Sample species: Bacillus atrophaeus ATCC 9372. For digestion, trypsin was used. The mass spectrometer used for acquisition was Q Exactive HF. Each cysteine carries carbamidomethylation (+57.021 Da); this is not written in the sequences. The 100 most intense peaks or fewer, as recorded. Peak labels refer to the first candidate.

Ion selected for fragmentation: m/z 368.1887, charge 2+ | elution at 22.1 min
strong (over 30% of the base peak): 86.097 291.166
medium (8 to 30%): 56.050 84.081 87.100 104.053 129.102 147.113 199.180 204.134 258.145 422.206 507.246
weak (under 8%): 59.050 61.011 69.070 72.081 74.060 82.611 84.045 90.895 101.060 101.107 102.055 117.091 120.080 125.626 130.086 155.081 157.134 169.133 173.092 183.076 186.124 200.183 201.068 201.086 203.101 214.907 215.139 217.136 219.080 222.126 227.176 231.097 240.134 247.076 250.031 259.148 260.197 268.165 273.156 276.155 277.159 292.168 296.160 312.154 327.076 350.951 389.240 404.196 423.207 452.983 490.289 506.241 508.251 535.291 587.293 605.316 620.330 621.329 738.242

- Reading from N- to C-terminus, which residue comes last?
  K = lysine.

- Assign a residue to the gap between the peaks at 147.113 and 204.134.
  gap=57.021; residue=glycine (G); residue mass=57.021

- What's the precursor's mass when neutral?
  Taking the proton mass 1.00728 off the m/z and then multiplying by 2 gives 734.363 Da.

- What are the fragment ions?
  m/z 147.113: y1
m/z 204.134: y2
m/z 291.166: y3
m/z 422.206: y4
m/z 535.291: y5
m/z 201.086: b2
m/z 129.102: y1-H2O
m/z 130.086: y1-NH3
m/z 186.124: y2-H2O
m/z 273.156: y3-H2O
m/z 404.196: y4-H2O
m/z 183.076: b2-H2O
m/z 296.160: b3-H2O
m/z 102.055: a1
m/z 173.092: a2
m/z 201.068: int(MS-H2O)
m/z 219.080: int(MS)
m/z 84.045: E-H2O immonium
m/z 84.081: K-NH3 immonium
m/z 86.097: L/I immonium
m/z 101.107: K immonium
m/z 104.053: M immonium
m/z 87.100: L/I immonium isotope
m/z 292.168: y3 isotope
m/z 423.207: y4 isotope

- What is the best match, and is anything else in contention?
  EAIMSGK
Chance of being right: 99%

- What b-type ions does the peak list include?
  b2.